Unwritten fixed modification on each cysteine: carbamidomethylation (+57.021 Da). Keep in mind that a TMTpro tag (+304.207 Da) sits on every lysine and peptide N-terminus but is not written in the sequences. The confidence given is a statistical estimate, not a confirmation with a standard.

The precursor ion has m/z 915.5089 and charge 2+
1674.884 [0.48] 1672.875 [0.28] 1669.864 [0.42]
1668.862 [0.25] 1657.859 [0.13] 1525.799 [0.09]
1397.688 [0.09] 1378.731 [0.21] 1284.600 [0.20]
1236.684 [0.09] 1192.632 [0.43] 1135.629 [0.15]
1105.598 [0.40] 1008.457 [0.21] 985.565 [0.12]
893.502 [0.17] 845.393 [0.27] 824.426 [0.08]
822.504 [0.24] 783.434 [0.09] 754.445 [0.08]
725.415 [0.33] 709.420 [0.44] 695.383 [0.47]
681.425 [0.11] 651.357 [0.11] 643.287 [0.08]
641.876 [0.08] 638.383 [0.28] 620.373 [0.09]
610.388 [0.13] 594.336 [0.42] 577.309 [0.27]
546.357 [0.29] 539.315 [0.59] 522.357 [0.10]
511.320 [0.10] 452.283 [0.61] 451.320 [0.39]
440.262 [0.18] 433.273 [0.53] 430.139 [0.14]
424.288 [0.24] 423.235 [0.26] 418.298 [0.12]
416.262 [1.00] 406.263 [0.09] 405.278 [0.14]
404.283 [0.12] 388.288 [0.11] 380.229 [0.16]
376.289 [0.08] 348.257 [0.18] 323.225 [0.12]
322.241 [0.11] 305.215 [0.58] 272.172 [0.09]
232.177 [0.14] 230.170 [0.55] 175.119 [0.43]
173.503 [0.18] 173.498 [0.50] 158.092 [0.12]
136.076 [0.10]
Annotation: 175.12 [y1] | 440.26 [y4] | 594.34 [y6] | 695.38 [y7] | 824.43 [y8] | 1105.60 [y11] | 1192.63 [y12] | 1378.73 [y14] | 452.28 [b1] | 539.32 [b2] | 638.38 [b3] | 725.42 [b4] | 893.50 [b6] | 1135.63 [b8] | 1236.68 [b9] | 158.09 [y1-NH3] | 423.24 [y4-NH3] | 577.31 [y6-NH3] | 620.37 [b3-H2O] | 424.29 [a1] | 511.32 [a2] | 610.39 [a3] | 305.22 [intact tag]
Best match: FSVSPALETPGPPAR
Probability: 99%
Modified residues: only the fixed ones | Calculated monoisotopic mass: 1829.0008 Da | Share of listed intensity explained: 42% | Protein match: non-specific serine/threonine protein kinase (Lmtk3, F1LSB5) | Neutral mass: 1829.003 Da | Residues whose order the peaks leave open: P5-A6, P10-G11, P12-A14
Probably mixed in: QLYIYPGCDAGIR (2+), giving 416.26 [y4] | 546.36 [b2] | 709.42 [b3] | 822.50 [b4] | 845.39 [y8] | 985.57 [b5] | 1008.46 [y9] | 1284.60 [y11] | 1397.69 [y12]

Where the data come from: The sample comes from Rattus norvegicus. Protease used: trypsin. Fragment spectra were generated by HCD and measured on Orbitrap Fusion.